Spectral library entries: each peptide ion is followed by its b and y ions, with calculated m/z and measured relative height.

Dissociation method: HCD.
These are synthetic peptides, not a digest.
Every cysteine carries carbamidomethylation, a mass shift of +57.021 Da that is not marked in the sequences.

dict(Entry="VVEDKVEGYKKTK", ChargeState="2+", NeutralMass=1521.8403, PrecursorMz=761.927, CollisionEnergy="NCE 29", ions=[(662.859,100,"y11^2+"),(712.393,65,"y12^2+"),(688.875,52,"b12^2+"),(248.160,48,"y2"),(199.144,44,"b2"),(598.338,39,"y10^2+"),(853.478,35,"y7"),(540.824,34,"y9^2+"),(1324.711,33,"y11"),(952.546,32,"y8"),(376.255,31,"y3"),(1275.694,31,"b11"),(670.377,30,"b6"),(638.351,25,"b11^2+"),(724.435,24,"y6"),(1147.599,23,"b10"),(799.420,22,"b7"),(443.214,21,"b4"),(1019.504,21,"b9"),(571.309,19,"b5")])

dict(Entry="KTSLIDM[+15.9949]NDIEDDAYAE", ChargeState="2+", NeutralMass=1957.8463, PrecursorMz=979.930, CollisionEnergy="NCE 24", ions=[(789.354,100,"b14^2+"),(753.835,65,"b13^2+"),(870.885,38,"b15^2+"),(219.098,34,"y2"),(543.350,31,"b5"),(382.161,29,"y3"),(906.404,28,"b16^2+"),(1147.566,23,"b10"),(148.060,10,"y1"),(638.808,9,"b11^2+"),(1276.609,9,"b11"),(1577.700,9,"b14"),(696.322,8,"b12^2+"),(430.266,7,"b4"),(658.377,7,"b6"),(1034.482,7,"b9"),(453.198,6,"y4"),(812.294,5,"y7"),(919.455,4,"b8"),(230.150,3,"b2"),(1391.636,2,"b12")])

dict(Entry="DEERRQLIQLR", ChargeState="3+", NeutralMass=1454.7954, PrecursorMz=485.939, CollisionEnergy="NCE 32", ions=[(175.119,100,"y1"),(416.262,96,"y3"),(584.807,72,"b9^2+"),(529.346,68,"y4"),(343.664,52,"b5^2+"),(641.349,32,"b10^2+"),(520.778,28,"b8^2+"),(642.430,28,"y5"),(245.077,24,"b2"),(463.798,24,"y7^2+"),(288.203,20,"y2"),(407.694,16,"b6^2+"),(770.488,16,"y6"),(464.236,8,"b7^2+"),(265.176,4,"y4^2+")])

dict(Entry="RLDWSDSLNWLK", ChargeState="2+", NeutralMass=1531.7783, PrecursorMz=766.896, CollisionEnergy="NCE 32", ions=[(1087.517,100,"b9"),(385.219,39,"b3"),(147.113,37,"y1"),(1273.596,37,"b10"),(773.358,36,"b6"),(260.197,33,"y2"),(973.474,24,"b8"),(860.390,20,"b7"),(1386.680,19,"b11"),(446.276,17,"y3"),(637.302,14,"b10^2+"),(760.435,14,"y6"),(1148.573,11,"y9"),(560.319,9,"y4"),(571.299,5,"b4"),(270.192,4,"b2"),(430.698,4,"b7^2+"),(544.262,4,"b9^2+"),(658.331,4,"b5"),(487.241,2,"b8^2+"),(693.844,2,"b11^2+"),(962.494,2,"y8"),(1263.600,2,"y10"),(673.403,1,"y5"),(875.462,1,"y7")])

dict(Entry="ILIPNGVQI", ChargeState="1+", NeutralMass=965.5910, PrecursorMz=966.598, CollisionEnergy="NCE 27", ions=[(627.346,100,"y6"),(740.430,11,"y7"),(707.445,9,"b7"),(227.175,5,"b2"),(260.160,4,"y2"),(835.504,4,"b8"),(608.377,2,"b6")])

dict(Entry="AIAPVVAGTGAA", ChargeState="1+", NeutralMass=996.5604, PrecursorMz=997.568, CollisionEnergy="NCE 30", ions=[(551.355,100,"b6"),(742.409,87,"y9"),(452.287,54,"b5"),(622.392,46,"b7"),(546.288,45,"y7"),(353.218,44,"b4"),(256.166,41,"b3"),(447.220,39,"y6"),(813.446,17,"y10"),(185.128,16,"b2"),(837.483,15,"b10"),(780.461,13,"b9")])

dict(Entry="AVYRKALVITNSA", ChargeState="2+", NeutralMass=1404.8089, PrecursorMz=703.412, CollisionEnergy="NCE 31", ions=[(1014.646,100,"b9"),(901.562,88,"b8"),(615.372,39,"b11^2+"),(802.493,35,"b7"),(392.178,32,"y4"),(658.888,31,"b12^2+"),(291.130,29,"y3"),(177.087,25,"y2"),(507.827,22,"b9^2+"),(1115.693,21,"b10"),(505.262,18,"y5"),(171.113,16,"b2"),(451.285,16,"b8^2+"),(689.409,16,"b6"),(558.350,14,"b10^2+"),(618.372,12,"b5"),(490.277,9,"b4"),(1229.736,9,"b11"),(667.893,7,"y12^2+"),(604.330,6,"y6"),(401.750,4,"b7^2+"),(1072.647,4,"y10"),(1235.711,4,"y11"),(536.827,3,"y10^2+"),(916.546,3,"y9"),(334.176,2,"b3")])